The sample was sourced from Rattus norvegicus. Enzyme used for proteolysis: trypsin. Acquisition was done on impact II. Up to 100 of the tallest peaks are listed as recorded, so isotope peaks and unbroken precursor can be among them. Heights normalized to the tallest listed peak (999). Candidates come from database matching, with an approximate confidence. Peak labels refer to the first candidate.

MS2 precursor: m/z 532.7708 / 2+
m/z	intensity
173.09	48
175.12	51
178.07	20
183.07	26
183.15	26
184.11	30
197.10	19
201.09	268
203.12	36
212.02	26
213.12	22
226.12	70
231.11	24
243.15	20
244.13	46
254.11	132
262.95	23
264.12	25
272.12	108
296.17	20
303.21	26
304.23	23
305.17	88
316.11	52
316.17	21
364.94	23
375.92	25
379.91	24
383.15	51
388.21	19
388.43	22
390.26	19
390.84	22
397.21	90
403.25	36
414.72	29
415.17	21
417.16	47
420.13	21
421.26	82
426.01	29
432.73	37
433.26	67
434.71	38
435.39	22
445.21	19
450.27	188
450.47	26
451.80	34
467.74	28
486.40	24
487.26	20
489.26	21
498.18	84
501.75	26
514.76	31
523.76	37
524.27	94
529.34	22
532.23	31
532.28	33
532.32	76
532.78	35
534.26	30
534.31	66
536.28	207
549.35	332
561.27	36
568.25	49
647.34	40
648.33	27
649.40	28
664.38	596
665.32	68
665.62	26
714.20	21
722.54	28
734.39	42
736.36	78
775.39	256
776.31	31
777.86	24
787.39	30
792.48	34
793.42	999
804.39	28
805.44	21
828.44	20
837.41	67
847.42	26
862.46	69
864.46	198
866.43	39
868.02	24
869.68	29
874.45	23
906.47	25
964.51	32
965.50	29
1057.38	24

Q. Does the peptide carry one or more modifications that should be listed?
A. Modified: yes (acetylation on the N-terminus).

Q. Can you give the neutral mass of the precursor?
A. In daltons, 1063.527, from (m/z − 1.00728) × 2.

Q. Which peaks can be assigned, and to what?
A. y2 at 303.21, y3 at 450.27, y4 at 549.35, y5 at 664.38, y6 at 793.42, y6++ at 397.21, y7 at 864.46, y7++ at 432.73, b2 at 201.09, b3 at 272.12, y3-NH3 at 433.26, y5-NH3 at 647.34, y6-H2O++ at 388.21, y7-NH3 at 847.42, b3-H2O at 254.11, b4-H2O at 383.15, b5-H2O at 498.18, a2 at 173.09, a3 at 244.13, precursor-H2O++ at 523.76, precursor-NH3++ at 524.27, internal-AED at 316.11, internal-VFR at 403.25, internal-TAED at 417.16

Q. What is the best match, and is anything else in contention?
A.
1. [Acetyl]-GTAEDVFRK - 99%